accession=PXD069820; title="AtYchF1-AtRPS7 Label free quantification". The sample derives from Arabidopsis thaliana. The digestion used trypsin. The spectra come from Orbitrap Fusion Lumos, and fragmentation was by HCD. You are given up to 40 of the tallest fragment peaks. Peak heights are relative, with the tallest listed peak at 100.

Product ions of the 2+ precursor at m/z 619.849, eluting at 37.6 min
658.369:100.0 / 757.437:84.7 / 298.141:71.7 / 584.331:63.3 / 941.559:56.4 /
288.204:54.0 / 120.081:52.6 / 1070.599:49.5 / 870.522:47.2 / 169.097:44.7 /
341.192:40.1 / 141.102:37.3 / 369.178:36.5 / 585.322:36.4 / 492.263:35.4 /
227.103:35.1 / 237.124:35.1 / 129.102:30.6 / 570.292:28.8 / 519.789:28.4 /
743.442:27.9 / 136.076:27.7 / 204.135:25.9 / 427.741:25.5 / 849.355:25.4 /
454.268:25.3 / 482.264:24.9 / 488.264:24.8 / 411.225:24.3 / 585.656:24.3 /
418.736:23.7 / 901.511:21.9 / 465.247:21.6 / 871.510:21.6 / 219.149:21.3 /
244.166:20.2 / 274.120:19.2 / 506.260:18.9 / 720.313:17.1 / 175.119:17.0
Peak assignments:
y2 +GK	204.135
y3 +H	341.192
y4 +F	488.264
y6 +GL	658.369
y7 +V	757.437
y8 +L	870.522
y9 +A	941.559
y10 +E	1070.599
y11^2 +P	584.331
b2 +AP	169.097
b3 +E	298.141
b4 +A	369.178
b5 +L	482.264
y1-18	129.102
a2	141.102
a5	454.268
internal-PE	227.103
internal-PEAL	411.225
immonium F	120.081
Ranked matches: {"APEALVGLFHGK": "secure, 99%"}
Mods: none
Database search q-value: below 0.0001